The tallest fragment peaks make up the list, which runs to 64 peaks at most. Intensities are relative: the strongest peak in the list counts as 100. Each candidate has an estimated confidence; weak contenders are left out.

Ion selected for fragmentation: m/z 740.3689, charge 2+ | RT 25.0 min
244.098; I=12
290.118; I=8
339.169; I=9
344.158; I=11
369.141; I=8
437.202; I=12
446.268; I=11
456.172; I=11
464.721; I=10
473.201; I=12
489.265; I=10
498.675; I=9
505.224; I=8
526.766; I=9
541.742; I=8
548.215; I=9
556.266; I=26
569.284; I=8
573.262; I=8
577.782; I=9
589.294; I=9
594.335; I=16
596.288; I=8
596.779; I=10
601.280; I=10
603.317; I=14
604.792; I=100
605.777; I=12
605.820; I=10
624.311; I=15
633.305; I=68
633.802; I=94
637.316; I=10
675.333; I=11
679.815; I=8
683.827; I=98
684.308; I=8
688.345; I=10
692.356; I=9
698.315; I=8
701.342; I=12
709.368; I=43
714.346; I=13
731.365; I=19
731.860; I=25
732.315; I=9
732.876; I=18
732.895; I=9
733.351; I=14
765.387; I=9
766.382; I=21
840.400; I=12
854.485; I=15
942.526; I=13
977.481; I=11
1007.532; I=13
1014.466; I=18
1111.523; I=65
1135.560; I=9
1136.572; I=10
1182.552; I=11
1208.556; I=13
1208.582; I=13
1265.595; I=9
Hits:
1. ITGPPSSMDQYKR | confident, 99%
Modified residues: none | Monoisotopic mass: 1478.7188 Da | Precursor error: +3.0 ppm | Intensity explained: 55% | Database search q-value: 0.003 | Order not shown by the fragments: P5-S7, Y11-R13
Labelled peaks: y4 at 594.335, y5 at 709.368, y6 at 840.400, y9 at 1111.523, y9++ at 556.266, y10 at 1208.582, y10++ at 604.792, y11 at 1265.595, y11++ at 633.305, y12++ at 683.827, b10 at 1014.466, y10-NH3++ at 596.288, precursor-H2O++ at 731.365, precursor-NH3++ at 731.860, int. GPPS at 339.169, y11++ M+1 at 633.802

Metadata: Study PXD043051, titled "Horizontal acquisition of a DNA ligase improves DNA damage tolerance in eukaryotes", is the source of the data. Sampled organism(s): Adineta vaga. Proteolysis: trypsin. Mass spectrometer used: timsTOF Pro.